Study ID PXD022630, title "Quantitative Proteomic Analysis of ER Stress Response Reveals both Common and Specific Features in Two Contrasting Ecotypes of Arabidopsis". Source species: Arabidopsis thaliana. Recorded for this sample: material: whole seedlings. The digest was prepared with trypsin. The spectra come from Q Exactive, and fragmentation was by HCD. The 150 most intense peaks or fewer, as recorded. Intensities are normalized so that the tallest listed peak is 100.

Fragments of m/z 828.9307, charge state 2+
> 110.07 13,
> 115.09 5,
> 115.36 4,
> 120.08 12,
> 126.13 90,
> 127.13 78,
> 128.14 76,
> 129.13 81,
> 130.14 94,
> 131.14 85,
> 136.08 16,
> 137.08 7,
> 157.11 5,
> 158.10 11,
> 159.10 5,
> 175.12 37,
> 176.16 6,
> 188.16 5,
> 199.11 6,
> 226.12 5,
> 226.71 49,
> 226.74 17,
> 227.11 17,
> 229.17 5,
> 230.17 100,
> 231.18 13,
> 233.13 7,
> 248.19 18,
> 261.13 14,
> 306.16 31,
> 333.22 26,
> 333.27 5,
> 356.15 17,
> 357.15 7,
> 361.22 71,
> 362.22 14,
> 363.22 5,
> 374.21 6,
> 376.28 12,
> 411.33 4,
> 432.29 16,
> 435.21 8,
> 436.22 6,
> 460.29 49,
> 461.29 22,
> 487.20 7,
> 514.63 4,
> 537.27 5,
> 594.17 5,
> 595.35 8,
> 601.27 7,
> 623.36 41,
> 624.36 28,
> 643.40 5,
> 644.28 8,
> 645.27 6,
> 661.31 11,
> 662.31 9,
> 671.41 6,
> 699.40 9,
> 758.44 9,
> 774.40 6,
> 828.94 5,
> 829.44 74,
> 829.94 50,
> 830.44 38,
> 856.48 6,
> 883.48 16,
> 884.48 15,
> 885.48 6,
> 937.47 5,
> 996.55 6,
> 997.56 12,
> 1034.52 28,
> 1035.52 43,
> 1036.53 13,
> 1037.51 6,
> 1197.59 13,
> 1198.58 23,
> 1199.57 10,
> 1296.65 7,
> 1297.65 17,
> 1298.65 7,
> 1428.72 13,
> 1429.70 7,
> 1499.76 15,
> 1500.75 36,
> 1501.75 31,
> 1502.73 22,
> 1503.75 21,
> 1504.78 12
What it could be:
#1 [+229.1629]-MVYPYLPEEMR, probability 0.99
Modified residues: a TMT 6/10/11-plex tag on the N-terminus
Precursor mass error: +12.9 ppm
Matched intensity: 62%
Bond coverage: 9 of 10
Neutral mass: 1655.847 Da
Fragment matches: reporter ion (126.13), reporter ion (127.13), reporter ion (128.14), reporter ion (129.13), reporter ion (130.14), reporter ion (131.14), imm. Y (136.08), y1-H2O (157.11), y1-NH3 (158.10), y1 (175.12), tag ion (230.17), tag ion iso1 (231.18), y2 (306.16), a1 (333.22), PEE internal (356.15), PEE internal iso1 (357.15), b1 (361.22), b1 iso1 (362.22), PYL internal (374.21), a2 (432.29), y3 (435.21), b2 (460.29), b2 iso1 (461.29), PEEM internal (487.20), YPYL internal (537.27), a3 (595.35), b3 (623.36), b3 iso1 (624.36), y5-NH3 (644.28), y5 (661.31), y5 iso1 (662.31), y6 (774.40), p++ (828.94), b5 (883.48), b5 iso1 (884.48), b5 iso2 (885.48), y7 (937.47), b6 (996.55), y8 (1034.52), y9 (1197.59), y10 (1296.65)